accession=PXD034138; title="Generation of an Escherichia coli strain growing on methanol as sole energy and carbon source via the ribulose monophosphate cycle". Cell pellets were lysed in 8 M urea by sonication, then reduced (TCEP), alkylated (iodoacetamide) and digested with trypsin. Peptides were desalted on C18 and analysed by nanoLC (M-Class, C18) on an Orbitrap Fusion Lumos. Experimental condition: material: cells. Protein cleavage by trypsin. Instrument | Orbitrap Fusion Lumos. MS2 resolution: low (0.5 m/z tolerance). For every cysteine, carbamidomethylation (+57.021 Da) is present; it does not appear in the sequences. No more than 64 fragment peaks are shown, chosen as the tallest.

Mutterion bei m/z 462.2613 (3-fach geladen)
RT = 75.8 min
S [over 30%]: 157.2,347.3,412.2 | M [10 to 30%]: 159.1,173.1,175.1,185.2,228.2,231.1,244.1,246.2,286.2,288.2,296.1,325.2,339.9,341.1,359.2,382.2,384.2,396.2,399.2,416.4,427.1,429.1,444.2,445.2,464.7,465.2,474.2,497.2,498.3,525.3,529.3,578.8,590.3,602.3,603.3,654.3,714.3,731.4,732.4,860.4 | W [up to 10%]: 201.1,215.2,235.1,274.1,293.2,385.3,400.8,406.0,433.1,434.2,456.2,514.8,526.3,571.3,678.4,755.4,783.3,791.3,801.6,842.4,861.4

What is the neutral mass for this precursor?
The neutral mass is 1383.762 Da, from (m/z − 1.00728) × 3.

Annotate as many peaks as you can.
416.4 [y_3]; 602.3 [y_4]; 731.4 [y_5]; 860.4 [y_6]; 571.3 [y_9++]; 244.1 [b_2]; 412.2 [b_4]; 525.3 [b_5]; 654.3 [b_6]; 783.3 [b_7]; 286.2 [y_2-NH3]; 399.2 [y_3-NH3]; 159.1 [Imm-W]; 526.3 [b_5 iso1]; 861.4 [y_6 iso1]

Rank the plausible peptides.
* RSPAIEEWLRK (secure)

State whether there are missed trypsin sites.
Missed cleavages: 2; C-terminal to R1 and R10.

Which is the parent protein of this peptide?
Glutaredoxin 2 (grxB, P0AC61), residues 82 to 92.